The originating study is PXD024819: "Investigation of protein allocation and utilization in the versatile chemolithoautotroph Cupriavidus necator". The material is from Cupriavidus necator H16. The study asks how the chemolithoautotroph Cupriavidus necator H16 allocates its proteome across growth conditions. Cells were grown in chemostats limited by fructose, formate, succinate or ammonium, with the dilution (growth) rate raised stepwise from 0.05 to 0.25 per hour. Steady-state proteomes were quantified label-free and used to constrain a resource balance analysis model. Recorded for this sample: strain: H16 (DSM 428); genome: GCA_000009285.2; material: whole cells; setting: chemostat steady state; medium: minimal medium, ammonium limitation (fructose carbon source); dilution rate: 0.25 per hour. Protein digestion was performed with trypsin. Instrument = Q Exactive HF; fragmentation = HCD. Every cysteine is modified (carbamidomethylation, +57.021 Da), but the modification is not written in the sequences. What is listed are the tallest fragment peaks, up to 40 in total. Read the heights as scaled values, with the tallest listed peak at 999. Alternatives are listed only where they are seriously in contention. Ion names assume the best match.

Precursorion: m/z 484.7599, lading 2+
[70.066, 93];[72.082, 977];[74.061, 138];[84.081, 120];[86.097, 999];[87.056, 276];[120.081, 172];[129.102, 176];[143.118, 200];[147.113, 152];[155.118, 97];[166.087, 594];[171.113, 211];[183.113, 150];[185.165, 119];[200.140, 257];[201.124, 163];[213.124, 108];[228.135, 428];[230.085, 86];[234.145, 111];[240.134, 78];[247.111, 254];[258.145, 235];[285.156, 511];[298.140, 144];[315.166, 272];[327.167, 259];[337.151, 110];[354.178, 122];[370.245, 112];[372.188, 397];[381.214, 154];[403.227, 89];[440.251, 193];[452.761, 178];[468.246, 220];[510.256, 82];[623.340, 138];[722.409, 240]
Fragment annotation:
147.113  y1 +K
234.145  y2 +S
381.214  y3 +F
510.256  y4 +E
623.340  y5 +L
722.409  y6 +V
247.111  b2 +VM(+15.99)
129.102  y1-18
183.113  b2-64
452.761  precursor-64^2+
72.082  imm. V
84.081  imm. K-17
86.097  imm. L/I
120.081  imm. F
Possible sequences:
- VM(+15.99)VLEFSK (prob. 99%)
Mods: oxidation on M2
Chemical formula: C44H73N9O13S
Monoisotopic mass: 967.5049 Da
Precursor mass error: +0.4 ppm
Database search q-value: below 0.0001
Species: Cupriavidus necator
Order not fixed by the main ion series: V1-M2